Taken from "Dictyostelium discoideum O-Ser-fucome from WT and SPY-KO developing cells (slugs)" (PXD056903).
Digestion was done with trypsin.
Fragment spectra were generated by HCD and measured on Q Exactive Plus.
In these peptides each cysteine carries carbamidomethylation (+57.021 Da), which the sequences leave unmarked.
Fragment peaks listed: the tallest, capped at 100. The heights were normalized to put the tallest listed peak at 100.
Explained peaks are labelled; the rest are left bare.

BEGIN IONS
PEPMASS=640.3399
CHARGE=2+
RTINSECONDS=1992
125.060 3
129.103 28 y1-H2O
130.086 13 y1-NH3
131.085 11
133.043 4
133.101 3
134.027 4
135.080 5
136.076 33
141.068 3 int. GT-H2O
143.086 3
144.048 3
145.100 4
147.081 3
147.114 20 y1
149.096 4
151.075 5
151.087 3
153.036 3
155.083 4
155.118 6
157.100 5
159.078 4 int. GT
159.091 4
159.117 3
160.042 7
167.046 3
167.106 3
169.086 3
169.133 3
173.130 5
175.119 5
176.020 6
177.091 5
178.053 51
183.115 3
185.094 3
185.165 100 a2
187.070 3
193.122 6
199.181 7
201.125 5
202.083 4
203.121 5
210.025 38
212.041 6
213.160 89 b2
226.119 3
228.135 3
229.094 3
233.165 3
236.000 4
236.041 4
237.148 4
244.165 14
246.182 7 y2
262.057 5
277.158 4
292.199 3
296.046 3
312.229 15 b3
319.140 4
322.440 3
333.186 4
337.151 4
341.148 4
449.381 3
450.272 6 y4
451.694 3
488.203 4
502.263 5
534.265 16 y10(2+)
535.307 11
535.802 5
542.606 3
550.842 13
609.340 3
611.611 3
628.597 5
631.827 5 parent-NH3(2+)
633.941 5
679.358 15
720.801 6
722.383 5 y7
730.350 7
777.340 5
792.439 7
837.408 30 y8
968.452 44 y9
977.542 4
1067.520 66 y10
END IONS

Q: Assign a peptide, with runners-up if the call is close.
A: VIVMDNGTGFVK (confidence 0.99)

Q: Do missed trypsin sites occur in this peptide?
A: No, none.

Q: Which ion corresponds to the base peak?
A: m/z 185.165 represents a2, namely the first 2 residues (VI), charge 1+, minus CO.